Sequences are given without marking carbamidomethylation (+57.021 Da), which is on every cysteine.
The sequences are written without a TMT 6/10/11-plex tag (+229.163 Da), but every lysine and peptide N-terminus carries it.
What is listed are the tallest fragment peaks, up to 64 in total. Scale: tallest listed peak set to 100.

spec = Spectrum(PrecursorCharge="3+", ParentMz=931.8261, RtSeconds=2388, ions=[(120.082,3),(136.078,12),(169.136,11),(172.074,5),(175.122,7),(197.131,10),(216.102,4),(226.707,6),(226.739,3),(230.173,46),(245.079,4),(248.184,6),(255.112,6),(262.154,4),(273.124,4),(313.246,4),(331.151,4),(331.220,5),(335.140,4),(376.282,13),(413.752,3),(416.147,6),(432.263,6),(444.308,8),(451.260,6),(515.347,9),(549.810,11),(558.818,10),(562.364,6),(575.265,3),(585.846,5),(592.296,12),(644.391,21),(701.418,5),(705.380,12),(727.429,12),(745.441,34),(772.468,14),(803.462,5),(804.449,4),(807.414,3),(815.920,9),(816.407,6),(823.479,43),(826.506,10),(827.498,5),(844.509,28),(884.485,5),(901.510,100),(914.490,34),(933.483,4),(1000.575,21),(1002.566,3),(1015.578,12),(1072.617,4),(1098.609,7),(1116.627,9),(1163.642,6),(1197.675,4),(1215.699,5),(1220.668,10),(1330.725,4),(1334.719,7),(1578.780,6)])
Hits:
  TIAETVGNTVDENGYVPVICGLSR (prob. 99%)
Modified residues: only the fixed ones
Formula: C117[13C]4H198N31[15N]O41S
Theoretical neutral mass: 2792.4217 Da
Backbone bonds with an ion: 21 of 23
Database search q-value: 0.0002
Labelled peaks:
* 136.078 = imm(Y)
* 169.136 = int. VP-CO
* 172.074 = int. GN
* 175.122 = y1
* 197.131 = int. VP
* 216.102 = int. NT
* 230.173 = whole tag
* 245.079 = int. DE
* 255.112 = int. GNT-H2O
* 262.154 = y2
* 273.124 = int. GNT
* 331.151 = int. ICG
* 331.220 = b1
* 335.140 = int. NGY
* 416.147 = int. DENG
* 432.263 = y4
* 444.308 = b2
* 451.260 = y8++
* 515.347 = b3
* 575.265 = y5-NH3
* 592.296 = y5
* 644.391 = b4
* 705.380 = y6
* 727.429 = b5-H2O
* 745.441 = b5
* 804.449 = y7
* 826.506 = b6-H2O
* 827.498 = b6-H2O isotope
* 844.509 = b6
* 884.485 = y8-NH3
* 1000.575 = y9
* 1015.578 = b8
* 1098.609 = b9-H2O
* 1116.627 = b9
* 1163.642 = y10
* 1197.675 = b10-H2O
* 1215.699 = b10
* 1220.668 = y11
* 1330.725 = b11
* 1334.719 = y12
* 1578.780 = y14

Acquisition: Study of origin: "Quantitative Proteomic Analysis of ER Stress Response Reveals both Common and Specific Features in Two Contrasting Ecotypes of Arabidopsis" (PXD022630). Sample source (organism): Arabidopsis thaliana. Conditions of this sample: material: whole seedlings. Peptides were generated by digestion with trypsin. Acquired on Q Exactive with HCD.